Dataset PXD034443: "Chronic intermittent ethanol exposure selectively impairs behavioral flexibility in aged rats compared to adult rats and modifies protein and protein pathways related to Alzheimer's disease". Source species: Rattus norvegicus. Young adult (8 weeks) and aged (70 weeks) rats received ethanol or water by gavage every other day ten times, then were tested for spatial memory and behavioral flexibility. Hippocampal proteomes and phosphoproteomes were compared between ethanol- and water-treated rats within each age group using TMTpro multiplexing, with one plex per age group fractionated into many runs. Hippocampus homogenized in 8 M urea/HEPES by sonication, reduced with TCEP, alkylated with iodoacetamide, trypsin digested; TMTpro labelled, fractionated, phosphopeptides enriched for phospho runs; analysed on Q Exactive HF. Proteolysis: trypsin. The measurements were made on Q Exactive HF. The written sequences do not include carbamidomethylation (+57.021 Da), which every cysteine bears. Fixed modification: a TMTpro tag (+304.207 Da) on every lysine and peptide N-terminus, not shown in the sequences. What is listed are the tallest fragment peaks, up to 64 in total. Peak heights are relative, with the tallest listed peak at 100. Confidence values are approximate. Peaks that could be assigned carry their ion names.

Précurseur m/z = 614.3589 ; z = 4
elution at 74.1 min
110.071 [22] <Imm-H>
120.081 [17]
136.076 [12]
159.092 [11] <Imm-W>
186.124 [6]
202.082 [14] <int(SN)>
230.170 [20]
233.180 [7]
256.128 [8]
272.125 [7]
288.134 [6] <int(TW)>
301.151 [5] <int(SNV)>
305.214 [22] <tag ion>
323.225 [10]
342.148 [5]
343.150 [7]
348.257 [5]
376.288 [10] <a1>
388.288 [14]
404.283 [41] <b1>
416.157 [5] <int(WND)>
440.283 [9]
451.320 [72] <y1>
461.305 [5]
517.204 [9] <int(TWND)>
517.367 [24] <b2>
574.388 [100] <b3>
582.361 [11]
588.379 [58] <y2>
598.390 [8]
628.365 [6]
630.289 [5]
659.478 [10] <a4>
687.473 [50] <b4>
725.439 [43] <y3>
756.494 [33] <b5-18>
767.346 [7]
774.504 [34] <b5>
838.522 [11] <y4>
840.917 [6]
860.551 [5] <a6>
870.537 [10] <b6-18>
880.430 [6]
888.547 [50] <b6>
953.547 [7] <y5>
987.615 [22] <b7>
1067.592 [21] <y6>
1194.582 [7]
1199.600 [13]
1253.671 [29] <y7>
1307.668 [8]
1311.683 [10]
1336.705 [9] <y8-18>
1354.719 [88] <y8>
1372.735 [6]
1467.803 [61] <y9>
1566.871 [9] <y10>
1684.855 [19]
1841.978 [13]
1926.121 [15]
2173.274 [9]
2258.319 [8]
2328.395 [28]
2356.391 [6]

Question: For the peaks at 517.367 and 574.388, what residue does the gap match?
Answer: Peak-to-peak difference 57.021; matches glycine (G), residue mass 57.021.

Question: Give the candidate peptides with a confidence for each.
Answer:
1) VLGISNVITWNDIHHK (99%)